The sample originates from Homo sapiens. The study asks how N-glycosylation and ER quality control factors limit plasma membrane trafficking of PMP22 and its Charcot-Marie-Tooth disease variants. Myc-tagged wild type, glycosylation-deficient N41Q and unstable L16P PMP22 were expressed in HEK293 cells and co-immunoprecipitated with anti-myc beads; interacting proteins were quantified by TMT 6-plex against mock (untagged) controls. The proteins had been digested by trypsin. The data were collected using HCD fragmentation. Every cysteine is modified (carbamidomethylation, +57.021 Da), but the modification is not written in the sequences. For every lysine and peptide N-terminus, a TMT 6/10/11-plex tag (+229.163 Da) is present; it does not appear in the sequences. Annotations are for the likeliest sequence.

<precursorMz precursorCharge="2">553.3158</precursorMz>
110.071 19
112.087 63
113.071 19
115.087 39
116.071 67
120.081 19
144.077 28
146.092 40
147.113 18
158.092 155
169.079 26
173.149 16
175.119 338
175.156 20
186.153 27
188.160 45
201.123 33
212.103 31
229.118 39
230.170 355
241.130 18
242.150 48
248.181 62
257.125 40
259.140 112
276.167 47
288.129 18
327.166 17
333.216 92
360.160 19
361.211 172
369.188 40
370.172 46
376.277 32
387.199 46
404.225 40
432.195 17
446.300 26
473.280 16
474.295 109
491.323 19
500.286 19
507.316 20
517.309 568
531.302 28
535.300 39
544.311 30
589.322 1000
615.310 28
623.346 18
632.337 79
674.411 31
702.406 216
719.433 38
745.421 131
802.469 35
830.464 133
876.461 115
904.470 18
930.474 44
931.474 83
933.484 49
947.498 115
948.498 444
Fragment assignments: {"y1": 175.119, "y2": 276.167, "y3": 404.225, "y4": 517.309, "y5": 632.337, "y6": 745.421, "b1": 361.211, "b2": 474.295, "b3": 589.322, "b4": 702.406, "b5": 830.464, "y1-NH3": 158.092, "y2-NH3": 259.140, "y3-NH3": 387.199, "y4-NH3": 500.286, "y5-NH3": 615.310, "a1": 333.216, "a2": 446.300, "a4": 674.411, "a5": 802.469, "parent-H2O++": 544.311, "internal ID-CO": 201.123, "internal ID": 229.118, "internal IQ": 242.150, "imm R-NH3": 112.087, "whole tag": 230.170}
Putative peptide: MIDIQTR (very strong)
Elemental formula: C44[13C]4H85N12[15N]O14S
Monoisotopic mass: 1104.6164 Da
Mass error: +0.6 ppm
Matched intensity: 69%
Backbone bonds with an ion: 6 of 6
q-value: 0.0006
Protein's organism: Homo sapiens